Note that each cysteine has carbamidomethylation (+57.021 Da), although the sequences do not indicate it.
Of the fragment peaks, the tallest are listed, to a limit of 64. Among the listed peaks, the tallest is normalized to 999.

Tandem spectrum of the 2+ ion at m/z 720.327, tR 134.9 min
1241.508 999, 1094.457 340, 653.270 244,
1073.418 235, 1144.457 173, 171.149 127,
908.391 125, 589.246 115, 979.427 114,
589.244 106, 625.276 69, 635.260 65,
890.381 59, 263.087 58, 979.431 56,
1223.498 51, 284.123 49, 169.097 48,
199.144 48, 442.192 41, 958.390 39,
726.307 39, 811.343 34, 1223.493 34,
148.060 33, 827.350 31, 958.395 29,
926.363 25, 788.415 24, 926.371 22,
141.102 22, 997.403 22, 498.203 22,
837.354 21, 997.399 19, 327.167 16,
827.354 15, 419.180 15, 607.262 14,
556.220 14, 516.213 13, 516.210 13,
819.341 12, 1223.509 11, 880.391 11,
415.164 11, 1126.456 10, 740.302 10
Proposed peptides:
* VVPADMTHPSAADE (0.99)
Modifications: none
Calculated mass: 1438.6398 Da
Intensity explained: 64%
Termini: one end was not made by the enzyme
Order not shown by the fragments: P9-A12
Ions assigned: 1241.508: y(12), 653.270: int PADMTH, 1073.418: y(10), 1144.457: y(11), 171.149: a(2), 589.246: y(6), 263.087: y(2), 1223.498: y(12)-H2O, 284.123: int PAD, 169.097: int PA, 199.144: b(2), 442.192: int PSAAD, 726.307: y(7), 148.060: y(1), 958.395: y(9), 141.102: int PA-CO, 327.167: int PSAA, 827.354: y(8), 516.213: int PADMT, 415.164: int PADM, 1126.456: y(11)-H2O

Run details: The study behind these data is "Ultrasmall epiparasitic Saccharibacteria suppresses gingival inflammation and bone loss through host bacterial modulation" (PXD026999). Sample from Schaalia odontolytica. The study asks how association with the ultrasmall epibiont Saccharibacteria (TM7) changes its host bacterium Schaalia odontolytica XH001 and its ability to induce periodontal inflammation. Cell wall proteomes of XH001 cultures with and without the TM7 epibiont (5 biological replicates each) were compared by nanoLC-MS/MS. Peptides were generated by digestion with trypsin. Analysis was carried out on Orbitrap Fusion.